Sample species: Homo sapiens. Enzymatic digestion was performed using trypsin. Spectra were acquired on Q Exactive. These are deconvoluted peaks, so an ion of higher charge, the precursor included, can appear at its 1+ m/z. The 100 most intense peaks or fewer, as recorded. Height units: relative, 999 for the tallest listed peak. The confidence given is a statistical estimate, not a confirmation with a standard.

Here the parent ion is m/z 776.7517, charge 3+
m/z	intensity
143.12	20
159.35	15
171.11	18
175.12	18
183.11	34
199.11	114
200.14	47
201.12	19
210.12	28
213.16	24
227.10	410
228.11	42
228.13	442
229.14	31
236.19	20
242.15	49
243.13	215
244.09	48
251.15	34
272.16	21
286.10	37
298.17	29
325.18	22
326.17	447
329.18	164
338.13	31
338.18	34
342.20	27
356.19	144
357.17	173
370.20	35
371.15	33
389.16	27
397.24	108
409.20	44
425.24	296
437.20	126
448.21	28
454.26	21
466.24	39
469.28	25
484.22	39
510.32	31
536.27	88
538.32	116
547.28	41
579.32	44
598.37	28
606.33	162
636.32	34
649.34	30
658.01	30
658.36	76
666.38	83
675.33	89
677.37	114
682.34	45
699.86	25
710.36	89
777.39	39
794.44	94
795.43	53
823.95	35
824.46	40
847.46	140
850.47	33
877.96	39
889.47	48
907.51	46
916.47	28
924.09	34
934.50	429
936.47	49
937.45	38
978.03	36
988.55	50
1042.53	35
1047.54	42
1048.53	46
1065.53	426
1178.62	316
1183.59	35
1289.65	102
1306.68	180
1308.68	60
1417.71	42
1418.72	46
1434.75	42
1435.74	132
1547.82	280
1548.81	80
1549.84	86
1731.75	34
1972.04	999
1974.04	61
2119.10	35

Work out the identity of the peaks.
143.12: internal GL-CO
171.11: internal GL
199.11: internal EP-CO
200.14: a3
201.12: y2-H2O
210.12: b3-H2O
213.16: internal VL
227.10: internal EP
228.13: b3
229.14: b3 isotope
242.15: internal LQ
243.13: internal LE
251.15: internal HL
326.17: internal PEV
329.18: a4
338.18: y3-H2O
356.19: y3
357.17: b4
370.20: internal LQQ
425.24: internal PEVV
469.28: y4
606.33: y5
666.38: internal PEVVLQ
677.37: y6
682.34: b7
823.95: y15++
847.46: y8
934.50: y9
1042.53: y19-NH3++
1047.54: y10-H2O
1065.53: y10
1178.62: y11
1289.65: y12-NH3
1306.68: y12
1417.71: y13-NH3
1418.72: y13-NH3 isotope
1434.75: y13
1547.82: y14
1548.81: y14 isotope
1972.04: y18

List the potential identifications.
1. GGLEPEVVLQQLMSGLAHLHSL (99%)